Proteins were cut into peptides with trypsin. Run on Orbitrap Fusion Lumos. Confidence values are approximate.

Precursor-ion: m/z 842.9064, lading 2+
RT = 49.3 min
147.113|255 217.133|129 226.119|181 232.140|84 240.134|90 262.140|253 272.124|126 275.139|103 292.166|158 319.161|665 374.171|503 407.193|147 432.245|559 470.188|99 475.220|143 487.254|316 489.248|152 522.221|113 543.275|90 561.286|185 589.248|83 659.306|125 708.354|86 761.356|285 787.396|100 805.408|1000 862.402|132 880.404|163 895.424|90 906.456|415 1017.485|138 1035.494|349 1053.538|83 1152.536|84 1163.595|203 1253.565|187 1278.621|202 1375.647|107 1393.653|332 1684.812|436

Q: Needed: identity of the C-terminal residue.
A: Lysine (K)

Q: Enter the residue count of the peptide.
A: It has 14 residues.

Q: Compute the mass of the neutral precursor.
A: The m/z less the proton mass (1.00728), all multiplied by 2, is 1683.798 Da.

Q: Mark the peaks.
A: 147.113 = y1+ | 262.140 = y2+ | 319.161 = y3+ | 432.245 = y4+ | 561.286 = y5+ | 708.354 = y6+ | 805.408 = y7+ | 906.456 = y8+ | 1035.494 = y9+ | 1163.595 = y10+ | 1278.621 = y11+ | 1393.653 = y12+ | 292.166 = b2+ | 407.193 = b3+ | 522.221 = b4+ | 880.404 = b7+ | 1253.565 = b10+ | 543.275 = y5-H2O+ | 787.396 = y7-H2O+ | 1017.485 = y9-H2O+ | 1375.647 = y12-H2O+ | 275.139 = b2-NH3+ | 862.402 = b7-H2O+ | 1684.812 = parent+ | 374.171 = internal PFE | 475.220 = internal ETPF | 487.254 = internal KDDK | 659.306 = internal PFEIGD

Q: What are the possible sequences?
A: YKDDKETPFEIGDK
Reliability: confident

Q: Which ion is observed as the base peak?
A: Identity of m/z 805.408: y7+ - the last 7 residues (PFEIGDK), charge 1+.

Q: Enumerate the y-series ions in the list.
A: y1, y2, y3, y4, y5, y6, y7, y8, y9, y10, y11 and y12.

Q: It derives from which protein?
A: Enoyl reductase (ER) domain-containing protein (g.21253, A0A1B6H1I6, Cuerna arida), residues 109 to 122.

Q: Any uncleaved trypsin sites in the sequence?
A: The count is 2, after K2 and K5.